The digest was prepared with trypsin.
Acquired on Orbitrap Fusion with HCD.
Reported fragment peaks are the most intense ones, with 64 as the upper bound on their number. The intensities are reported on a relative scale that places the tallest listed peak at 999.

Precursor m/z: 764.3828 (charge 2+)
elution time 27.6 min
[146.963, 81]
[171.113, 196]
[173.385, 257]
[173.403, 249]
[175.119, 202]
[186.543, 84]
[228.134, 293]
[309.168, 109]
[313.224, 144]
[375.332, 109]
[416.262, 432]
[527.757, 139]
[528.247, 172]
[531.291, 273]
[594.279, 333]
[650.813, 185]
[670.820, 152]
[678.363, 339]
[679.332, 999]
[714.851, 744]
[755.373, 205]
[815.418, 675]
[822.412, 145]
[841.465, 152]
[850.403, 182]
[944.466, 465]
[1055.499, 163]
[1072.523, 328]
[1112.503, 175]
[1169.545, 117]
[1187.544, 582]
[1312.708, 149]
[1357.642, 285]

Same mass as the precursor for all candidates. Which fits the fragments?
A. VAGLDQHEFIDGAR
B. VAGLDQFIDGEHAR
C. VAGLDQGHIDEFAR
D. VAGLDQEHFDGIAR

It's D: VAGLDQEHFDGIAR. b and y ion matches: 14 for A, 11 for B, 11 for C and 18 for D.

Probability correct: 0.99
Peak identities:
679.33,y12(2+)
714.85,y13(2+)
815.42,y7
1187.54,y10
944.47,y8
416.26,y4
678.36,y6
594.28,y10(2+)
1072.52,y9
228.13,b3
1357.64,y12
531.29,y5
755.37,prec-H2O(2+)
175.12,y1
171.11,b2
650.81,y11(2+)
850.40,b8
1112.50,b10
528.25,y9-NH3(2+)
1055.50,y9-NH3
670.82,y12-NH3(2+)
822.41,a8
527.76,y9-H2O(2+)
1169.55,b11